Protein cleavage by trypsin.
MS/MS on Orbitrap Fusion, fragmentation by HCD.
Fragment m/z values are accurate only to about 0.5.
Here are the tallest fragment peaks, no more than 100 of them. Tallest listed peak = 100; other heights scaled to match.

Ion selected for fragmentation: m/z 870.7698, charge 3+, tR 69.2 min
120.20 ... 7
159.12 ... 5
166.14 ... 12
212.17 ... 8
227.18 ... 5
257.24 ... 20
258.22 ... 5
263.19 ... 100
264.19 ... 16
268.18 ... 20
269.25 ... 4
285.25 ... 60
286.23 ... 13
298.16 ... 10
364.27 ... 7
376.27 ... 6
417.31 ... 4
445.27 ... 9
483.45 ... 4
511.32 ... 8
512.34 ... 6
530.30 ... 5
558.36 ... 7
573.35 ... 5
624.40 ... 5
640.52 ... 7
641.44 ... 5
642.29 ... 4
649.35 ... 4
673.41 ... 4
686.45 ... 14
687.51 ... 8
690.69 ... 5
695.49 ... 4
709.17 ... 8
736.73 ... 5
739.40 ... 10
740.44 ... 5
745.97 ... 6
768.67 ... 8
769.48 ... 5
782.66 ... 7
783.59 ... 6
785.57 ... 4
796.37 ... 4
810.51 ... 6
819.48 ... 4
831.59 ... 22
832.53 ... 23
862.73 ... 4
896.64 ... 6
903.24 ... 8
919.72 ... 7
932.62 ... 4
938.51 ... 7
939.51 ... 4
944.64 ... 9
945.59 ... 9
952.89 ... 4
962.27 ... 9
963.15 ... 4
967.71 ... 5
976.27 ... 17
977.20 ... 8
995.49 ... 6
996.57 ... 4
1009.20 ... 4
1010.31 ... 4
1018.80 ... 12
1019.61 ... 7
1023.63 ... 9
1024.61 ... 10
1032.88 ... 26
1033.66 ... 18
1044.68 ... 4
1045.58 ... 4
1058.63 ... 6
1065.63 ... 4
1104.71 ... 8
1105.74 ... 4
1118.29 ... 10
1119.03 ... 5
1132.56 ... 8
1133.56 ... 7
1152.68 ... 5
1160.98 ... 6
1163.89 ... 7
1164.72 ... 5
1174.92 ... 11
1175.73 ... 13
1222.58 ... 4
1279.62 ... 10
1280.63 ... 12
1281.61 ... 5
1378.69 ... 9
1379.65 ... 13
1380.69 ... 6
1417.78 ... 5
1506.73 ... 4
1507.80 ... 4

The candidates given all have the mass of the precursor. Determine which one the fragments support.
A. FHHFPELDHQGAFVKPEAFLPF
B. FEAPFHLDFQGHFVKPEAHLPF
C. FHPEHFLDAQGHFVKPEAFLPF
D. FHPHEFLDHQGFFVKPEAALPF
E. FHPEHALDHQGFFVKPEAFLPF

C fits best. For the b and y ions, the match counts are 17 for A, 14 for B, 19 for C, 11 for D and 15 for E.

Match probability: 99%
Peak assignments: {"166.14": "y1 +F", "263.19": "y2 +P", "376.27": "y3 +L", "1163.89": "y20++", "285.25": "b2 +FH", "511.32": "b4 +PE", "1023.63": "b8", "1222.58": "b10 +AQ", "1279.62": "b11 +G", "640.52": "b11++", "944.64": "b16++", "1009.20": "b17++ +E", "1044.68": "b18++ +A", "1118.29": "b19++ +F", "1174.92": "b20++ +L", "364.27": "b3-H2O", "257.24": "a2"}